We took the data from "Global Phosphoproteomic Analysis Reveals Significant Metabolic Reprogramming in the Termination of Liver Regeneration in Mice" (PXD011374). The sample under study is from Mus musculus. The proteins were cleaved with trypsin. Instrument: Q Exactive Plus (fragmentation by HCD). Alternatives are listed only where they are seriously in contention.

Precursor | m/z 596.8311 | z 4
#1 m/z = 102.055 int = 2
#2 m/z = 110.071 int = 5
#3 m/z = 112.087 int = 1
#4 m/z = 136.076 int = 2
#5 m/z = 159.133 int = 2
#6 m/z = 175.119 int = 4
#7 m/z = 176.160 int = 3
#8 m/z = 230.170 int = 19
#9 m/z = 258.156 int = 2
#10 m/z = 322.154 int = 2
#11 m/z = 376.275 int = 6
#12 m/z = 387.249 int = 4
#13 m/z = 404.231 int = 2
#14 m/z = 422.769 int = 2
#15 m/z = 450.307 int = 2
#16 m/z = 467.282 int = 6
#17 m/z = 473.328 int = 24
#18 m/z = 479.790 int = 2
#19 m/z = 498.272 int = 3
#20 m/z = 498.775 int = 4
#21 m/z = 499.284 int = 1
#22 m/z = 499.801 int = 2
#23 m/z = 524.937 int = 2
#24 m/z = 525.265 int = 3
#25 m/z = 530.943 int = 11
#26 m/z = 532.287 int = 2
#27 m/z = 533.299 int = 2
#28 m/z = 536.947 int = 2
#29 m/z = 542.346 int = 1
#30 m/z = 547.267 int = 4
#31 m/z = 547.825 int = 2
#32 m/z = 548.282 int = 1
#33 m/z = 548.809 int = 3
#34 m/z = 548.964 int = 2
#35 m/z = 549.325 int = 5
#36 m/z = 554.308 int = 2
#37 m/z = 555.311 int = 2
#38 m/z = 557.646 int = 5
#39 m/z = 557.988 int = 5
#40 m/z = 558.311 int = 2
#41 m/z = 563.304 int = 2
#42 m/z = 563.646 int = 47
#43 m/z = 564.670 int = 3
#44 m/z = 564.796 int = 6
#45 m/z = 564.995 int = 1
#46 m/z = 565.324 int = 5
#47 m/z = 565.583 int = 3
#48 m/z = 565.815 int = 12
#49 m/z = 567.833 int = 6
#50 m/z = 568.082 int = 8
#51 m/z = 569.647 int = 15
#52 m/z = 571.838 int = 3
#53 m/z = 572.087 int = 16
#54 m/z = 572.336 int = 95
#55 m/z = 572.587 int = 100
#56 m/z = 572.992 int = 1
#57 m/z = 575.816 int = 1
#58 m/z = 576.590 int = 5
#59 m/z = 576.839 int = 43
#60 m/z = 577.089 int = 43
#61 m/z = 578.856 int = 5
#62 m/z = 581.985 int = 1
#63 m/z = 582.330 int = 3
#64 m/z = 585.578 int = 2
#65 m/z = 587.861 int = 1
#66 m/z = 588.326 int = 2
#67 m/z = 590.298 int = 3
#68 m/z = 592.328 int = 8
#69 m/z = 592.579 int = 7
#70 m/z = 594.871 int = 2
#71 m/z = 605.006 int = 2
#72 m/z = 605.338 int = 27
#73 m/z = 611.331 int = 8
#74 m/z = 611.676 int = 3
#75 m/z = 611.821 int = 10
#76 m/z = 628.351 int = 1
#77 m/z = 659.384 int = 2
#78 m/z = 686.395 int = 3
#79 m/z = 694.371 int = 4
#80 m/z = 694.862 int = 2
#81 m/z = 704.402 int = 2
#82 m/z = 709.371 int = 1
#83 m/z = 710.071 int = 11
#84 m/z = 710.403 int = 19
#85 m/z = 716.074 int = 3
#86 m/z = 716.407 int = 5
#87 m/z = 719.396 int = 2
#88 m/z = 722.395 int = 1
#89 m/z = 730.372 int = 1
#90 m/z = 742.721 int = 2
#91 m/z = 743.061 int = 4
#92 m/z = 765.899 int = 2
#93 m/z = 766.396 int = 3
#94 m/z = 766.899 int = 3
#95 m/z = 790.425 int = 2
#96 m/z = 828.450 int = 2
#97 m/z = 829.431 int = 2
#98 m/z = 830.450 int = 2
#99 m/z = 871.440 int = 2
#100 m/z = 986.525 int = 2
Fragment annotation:
precursor-98^4 iso1	572.587
precursor-98^4	572.336
y2	473.328
cleaved tag	230.170
b7^2	565.815
y6^2	592.328
precursor-17^4	592.579
y1	376.275
y7-98^2	578.856
b10^2	694.371
b3^2	387.249
b11^3	582.330
y5-17^2	555.311
y4-98^2	450.307
b4^2	422.769
b5^2	479.790
imm. E	102.055
y3-98	542.346
First choice: [+229.1629]-GK[+229.1629]EANGDAGEK[+229.1629]S[+79.9663]PK[+229.1629]
P(correct): 99%
Runners-up: nothing close
Mods: a TMT 6/10/11-plex tag on the N-terminus, a TMT 6/10/11-plex tag on K2, a TMT 6/10/11-plex tag on K11, phosphorylation on S12 and a TMT 6/10/11-plex tag on K14
Formula: C88[13C]16H175N22[15N]4O34P
Theoretical neutral mass: 2383.2920 Da
Mass error: +1.4 ppm
Intensity explained: 41%
Cleavages seen: 9 of 13
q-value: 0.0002
Taxon: Mus musculus
Residues the ladder does not order: G1-E3, G6-D7, G9-E10